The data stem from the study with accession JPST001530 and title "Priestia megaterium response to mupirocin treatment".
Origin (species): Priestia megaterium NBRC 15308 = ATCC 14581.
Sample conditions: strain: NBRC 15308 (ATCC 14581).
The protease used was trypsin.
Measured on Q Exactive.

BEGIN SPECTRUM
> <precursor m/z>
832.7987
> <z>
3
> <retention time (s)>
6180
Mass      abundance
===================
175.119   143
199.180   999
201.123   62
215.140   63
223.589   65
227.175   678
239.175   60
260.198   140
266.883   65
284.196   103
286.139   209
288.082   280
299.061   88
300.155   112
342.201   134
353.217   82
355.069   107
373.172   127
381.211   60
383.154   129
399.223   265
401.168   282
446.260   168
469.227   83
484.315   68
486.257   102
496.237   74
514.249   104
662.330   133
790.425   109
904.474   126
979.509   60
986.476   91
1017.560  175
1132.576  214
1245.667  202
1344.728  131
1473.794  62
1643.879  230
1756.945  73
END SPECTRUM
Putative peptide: ILLDDGLIGLEVLDINKTDGEIK (99%)
Modifications: none
Elemental formula: C111H190N26O38
Error: +0.3 ppm
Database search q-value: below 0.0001
Source protein: Pyruvate kinase (pyk, A0A0B6AVB4)
Peak identities: 260.20 -> y2, 446.26 -> y4, 662.33 -> y6, 790.43 -> y7, 904.47 -> y8, 1017.56 -> y9, 1132.58 -> y10, 1245.67 -> y11, 1344.73 -> y12, 1473.79 -> y13, 1643.88 -> y15, 1756.95 -> y16, 227.18 -> b2, 199.18 -> a2, 284.20 -> int. GLI, 286.14 -> int. DGL, 288.08 -> int. DDG, 300.16 -> int. GLE, 342.20 -> int. LLD, 399.22 -> int. DGLI, 401.17 -> int. LDDG